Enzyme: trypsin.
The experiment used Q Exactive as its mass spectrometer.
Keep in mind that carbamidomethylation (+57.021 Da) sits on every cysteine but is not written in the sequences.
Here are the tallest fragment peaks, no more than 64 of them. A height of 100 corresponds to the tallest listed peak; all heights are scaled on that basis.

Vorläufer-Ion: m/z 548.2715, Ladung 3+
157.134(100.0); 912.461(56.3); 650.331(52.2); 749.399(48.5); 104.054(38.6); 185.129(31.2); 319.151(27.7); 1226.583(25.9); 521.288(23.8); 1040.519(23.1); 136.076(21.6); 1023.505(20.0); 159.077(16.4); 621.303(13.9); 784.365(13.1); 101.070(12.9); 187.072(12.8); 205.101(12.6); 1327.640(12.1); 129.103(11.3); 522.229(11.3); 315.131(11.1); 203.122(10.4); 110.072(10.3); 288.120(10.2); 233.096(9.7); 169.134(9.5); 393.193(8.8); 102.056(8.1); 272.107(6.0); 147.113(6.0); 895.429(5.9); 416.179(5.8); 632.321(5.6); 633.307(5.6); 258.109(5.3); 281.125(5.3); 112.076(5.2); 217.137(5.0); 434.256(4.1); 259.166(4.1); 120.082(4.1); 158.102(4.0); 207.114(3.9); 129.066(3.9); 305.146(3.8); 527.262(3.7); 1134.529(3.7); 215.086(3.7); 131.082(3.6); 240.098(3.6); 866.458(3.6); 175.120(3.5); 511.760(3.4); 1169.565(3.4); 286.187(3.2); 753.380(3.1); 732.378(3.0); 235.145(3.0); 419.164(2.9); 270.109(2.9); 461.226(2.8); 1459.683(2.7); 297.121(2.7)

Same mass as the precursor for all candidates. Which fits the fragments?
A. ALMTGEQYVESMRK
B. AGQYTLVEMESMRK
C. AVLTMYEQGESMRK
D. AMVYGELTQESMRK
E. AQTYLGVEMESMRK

Answer: A
Number of matched b and y ions: 11 for A, 5 for B, 4 for C, 5 for D and 4 for E.

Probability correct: 0.99
Ions assigned: immonium Q = 101.070 | immonium E = 102.056 | immonium M = 104.054 | y1-H2O = 129.103 | internal-TG-CO = 131.082 | immonium Y = 136.076 | y1 = 147.113 | a2 = 157.134 | internal-TG = 159.077 | b2 = 185.129 | internal-GE = 187.072 | internal-MT-CO = 205.101 | internal-MT-H2O = 215.086 | internal-MT = 233.096 | internal-EQ-H2O = 240.098 | internal-EQ = 258.109 | internal-TGE-H2O = 270.109 | y2-NH3 = 286.187 | internal-TGE = 288.120 | internal-GEQ-H2O = 297.121 | internal-GEQ = 315.131 | internal-TGEQ = 416.179 | internal-MTGE = 419.164 | y3 = 434.256 | y8-H2O^2 = 511.760 | y4 = 521.288 | y5-H2O = 632.321 | y5-NH3 = 633.307 | y5 = 650.331 | y6-NH3 = 732.378 | y6 = 749.399 | y7-NH3 = 895.429 | y7 = 912.461 | y8 = 1040.519 | y9 = 1169.565 | y10 = 1226.583 | y11 = 1327.640